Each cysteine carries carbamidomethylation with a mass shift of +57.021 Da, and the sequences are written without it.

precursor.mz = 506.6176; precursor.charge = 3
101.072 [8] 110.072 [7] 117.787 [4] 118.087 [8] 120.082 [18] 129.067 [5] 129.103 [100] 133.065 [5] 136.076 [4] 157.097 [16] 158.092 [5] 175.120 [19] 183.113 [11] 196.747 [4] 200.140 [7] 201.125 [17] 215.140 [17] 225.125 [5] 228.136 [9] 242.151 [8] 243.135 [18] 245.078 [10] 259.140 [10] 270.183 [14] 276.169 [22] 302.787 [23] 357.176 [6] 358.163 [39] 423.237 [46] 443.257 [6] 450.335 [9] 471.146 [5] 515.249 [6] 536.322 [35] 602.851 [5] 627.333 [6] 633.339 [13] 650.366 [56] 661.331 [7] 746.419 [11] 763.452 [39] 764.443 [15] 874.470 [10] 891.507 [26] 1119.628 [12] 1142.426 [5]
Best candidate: GVLEDIQLNLFTR (confidence 0.99)
Theoretical neutral mass: 1516.8249 Da | Bonds covered: 10 of 12 | Measured neutral mass: 1516.831 Da | Order taken from the database: G1-V2, D5-I6
Interpreted peaks: 101.072: imm. Q; 120.082: imm. F; 129.103: a2; 157.097: b2; 158.092: y1-NH3; 175.120: y1; 200.140: internal-LN-CO; 215.140: internal-LE-CO; 225.125: internal-LE-H2O; 228.136: internal-LN; 242.151: internal-IQ; 243.135: internal-LE; 245.078: internal-ED; 259.140: y2-NH3; 270.183: b3; 276.169: y2; 357.176: internal-DIQ; 358.163: internal-LED; 423.237: y3; 536.322: y4; 627.333: b6; 633.339: y5-NH3; 650.366: y5; 746.419: y6-NH3; 763.452: y6; 891.507: y7; 1119.628: y9

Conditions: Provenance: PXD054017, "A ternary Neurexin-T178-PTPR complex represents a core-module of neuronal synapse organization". Species listed for the study: Mus musculus and Rattus norvegicus. The sample was digested using trypsin. The peptide ions were fragmented by HCD.